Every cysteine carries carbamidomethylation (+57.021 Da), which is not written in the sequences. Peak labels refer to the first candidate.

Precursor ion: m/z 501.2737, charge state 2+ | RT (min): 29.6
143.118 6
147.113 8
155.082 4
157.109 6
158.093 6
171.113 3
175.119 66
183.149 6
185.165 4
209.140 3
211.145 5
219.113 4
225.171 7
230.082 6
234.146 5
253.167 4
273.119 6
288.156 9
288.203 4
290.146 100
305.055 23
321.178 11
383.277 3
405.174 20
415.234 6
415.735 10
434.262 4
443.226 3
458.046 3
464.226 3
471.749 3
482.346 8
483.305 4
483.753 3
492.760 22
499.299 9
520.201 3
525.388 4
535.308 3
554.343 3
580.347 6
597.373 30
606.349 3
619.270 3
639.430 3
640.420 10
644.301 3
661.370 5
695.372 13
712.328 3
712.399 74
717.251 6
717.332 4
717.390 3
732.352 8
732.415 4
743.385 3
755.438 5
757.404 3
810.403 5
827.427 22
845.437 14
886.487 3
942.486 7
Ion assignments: {"175.119": "y1 +R", "290.146": "y2 +D", "405.174": "y3 +D", "520.201": "y4 +D", "619.270": "y5 +V", "732.352": "y6 +L", "845.437": "y7 +L", "383.277": "b3 +RLL", "482.346": "b4 +V", "597.373": "b5 +D", "712.399": "b6 +D", "827.427": "b7 +D", "157.109": "y1-H2O", "158.093": "y1-NH3", "273.119": "y2-NH3", "253.167": "b2-NH3", "580.347": "b5-NH3", "695.372": "b6-NH3", "810.403": "b7-NH3", "492.760": "parent-NH3^2"}
Match: RLLVDDDR (confidence 99%)
Molecular formula: C41H72N14O15; Theoretical neutral mass: 1000.5302 Da; Share of listed intensity explained: 65%; Cleavages seen: 7 of 7; From protein: Lysosomal alpha-mannosidase (Man2b1, O09159); Location: 817-824; Protein's organism: Mus musculus; Neutral mass: 1000.533 Da

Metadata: Source organism: Mus musculus. Experimental condition: material: cerebrospinal fluid. Proteolysis: trypsin. The instrument was Q Exactive HF, and the fragmentation method was HCD.